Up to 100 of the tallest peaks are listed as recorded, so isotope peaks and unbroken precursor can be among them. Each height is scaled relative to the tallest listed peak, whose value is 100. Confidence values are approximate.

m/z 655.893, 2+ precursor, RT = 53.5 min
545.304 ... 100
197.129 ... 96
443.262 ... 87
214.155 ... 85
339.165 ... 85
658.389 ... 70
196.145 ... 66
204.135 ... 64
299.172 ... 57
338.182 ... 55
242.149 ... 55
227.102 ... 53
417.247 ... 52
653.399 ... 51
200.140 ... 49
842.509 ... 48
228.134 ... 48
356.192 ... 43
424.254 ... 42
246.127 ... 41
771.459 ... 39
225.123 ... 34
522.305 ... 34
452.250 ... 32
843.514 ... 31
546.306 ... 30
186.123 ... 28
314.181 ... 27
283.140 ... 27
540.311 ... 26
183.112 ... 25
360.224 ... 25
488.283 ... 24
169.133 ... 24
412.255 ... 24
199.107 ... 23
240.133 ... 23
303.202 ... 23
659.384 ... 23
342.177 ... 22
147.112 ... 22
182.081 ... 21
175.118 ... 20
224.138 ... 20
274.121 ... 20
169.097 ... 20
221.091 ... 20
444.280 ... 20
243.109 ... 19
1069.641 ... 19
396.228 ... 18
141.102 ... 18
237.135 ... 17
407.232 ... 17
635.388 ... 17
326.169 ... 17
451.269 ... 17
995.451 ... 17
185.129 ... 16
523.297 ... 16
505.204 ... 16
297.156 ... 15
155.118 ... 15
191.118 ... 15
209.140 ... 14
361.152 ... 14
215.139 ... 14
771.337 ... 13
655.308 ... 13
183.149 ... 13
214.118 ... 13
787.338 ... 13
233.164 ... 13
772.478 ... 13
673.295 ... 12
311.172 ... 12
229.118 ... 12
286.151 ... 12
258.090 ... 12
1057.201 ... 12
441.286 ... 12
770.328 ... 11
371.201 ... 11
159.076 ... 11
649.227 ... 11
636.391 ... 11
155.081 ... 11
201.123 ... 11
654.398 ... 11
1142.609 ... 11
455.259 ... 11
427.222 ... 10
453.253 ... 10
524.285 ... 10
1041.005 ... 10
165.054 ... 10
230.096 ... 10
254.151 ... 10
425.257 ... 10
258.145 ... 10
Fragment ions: 147.11: y1 +K; 204.14: y2 +G; 303.20: y3 +V; 360.22: y4 +G; 417.25: y5 +G; 488.28: y6 +A; 545.30: y7 +G; 658.39: y8 +I; 842.51: y10 +AI; 1069.64: y12 +NI; 242.15: b2 +QI; 356.19: b3 +N; 540.31: b5 +IA; 653.40: b6 +I; 186.12: y2-18; 224.14: b2-18; 225.12: b2-17; 338.18: b3-18; 339.17: b3-17; 451.27: b4-18; 452.25: b4-17; 522.31: b5-18; 635.39: b6-18; 214.16: a2; 185.13: internal-IA; 200.14: internal-IN-28; 214.12: internal-GGV; 228.13: internal-IN; 243.11: internal-GAGG; 299.17: internal-NIA; 412.26: internal-INIA; 453.25: b4-17 iso1; 546.31: y7 iso1; 636.39: b6-18 iso1; 654.40: b6 iso1; 843.51: y10 iso1
Ranking: {"QINIAIIGAGGVGK": "secure"}
Mods: none | Elemental formula: C58H103N17O17 | Share of listed intensity explained: 51% | Bonds covered: 12 of 13 | Precursor neutral mass: 1309.771 Da

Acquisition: This one is from Madurella mycetomatis. Recorded for this sample: strain: MM55; material: mycelia; treatment: iron limitation; time: 7 days; medium: iron-deplete yeast nitrogen base with glucose and glutamine, pH 6.5; extract: SDS lysate, FASP tryptic digest. Proteins were digested with trypsin. Setup: Q Exactive, HCD.